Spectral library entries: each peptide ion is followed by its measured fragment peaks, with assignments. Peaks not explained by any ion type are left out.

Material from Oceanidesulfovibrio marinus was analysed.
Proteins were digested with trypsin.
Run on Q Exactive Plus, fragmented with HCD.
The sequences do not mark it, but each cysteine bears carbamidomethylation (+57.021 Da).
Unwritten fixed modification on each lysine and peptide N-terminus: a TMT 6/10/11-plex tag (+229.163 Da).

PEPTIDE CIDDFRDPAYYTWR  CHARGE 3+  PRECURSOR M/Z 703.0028
1071.485: 4 y8, 956.461: 23 y7, 745.344: 10 y11(2+), 741.847: 4 b10(2+), 733.337: 68 b4
687.832: 100 y10(2+), 618.310: 15 b3, 576.270: 21 b7(2+), 419.202: 10 internal DFR, 390.199: 6 b1
344.170: 4 y2-NH3, 230.170: 20 cleaved tag, 175.118: 31 y1, 159.091: 11 W immonium, 158.092: 5 y1-NH3
136.075: 13 Y immonium, 120.081: 11 F immonium
Confidence in the match: 0.99

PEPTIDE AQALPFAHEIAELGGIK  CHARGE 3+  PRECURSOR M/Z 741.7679
1158.696: 7 y9, 1029.651: 16 y8, 928.546: 30 b7, 916.567: 28 y7, 857.508: 9 b6
845.530: 16 y6, 810.949: 5 b13(2+), 754.408: 26 b12(2+), 716.486: 25 y5, 689.888: 26 b11(2+)
654.369: 33 b10(2+), 648.380: 5 y10(2+), 613.387: 32 b4, 603.402: 59 y4, 597.827: 100 b9(2+)
546.381: 18 y3, 533.306: 38 b8(2+), 500.302: 7 b3, 489.359: 6 y2, 376.275: 38 y1
338.145: 4 internal AHE, 316.165: 5 internal PFA, 267.109: 9 internal HE, 230.170: 16 cleaved tag, 120.081: 6 F immonium
110.072: 47 H immonium
Confidence in the match: 0.99

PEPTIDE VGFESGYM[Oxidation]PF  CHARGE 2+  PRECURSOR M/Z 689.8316
1116.524: 11 b8, 1052.523: 10 b8-CH4SO, 969.487: 30 b7, 941.493: 12 a7, 806.424: 22 b6
749.402: 5 b5, 657.833: 7 parent-CH4SO(2+), 329.238: 10 b1, 301.243: 5 a1, 263.139: 100 y2
230.170: 39 cleaved tag, 136.076: 39 Y immonium, 120.081: 24 F immonium
Confidence in the match: 0.99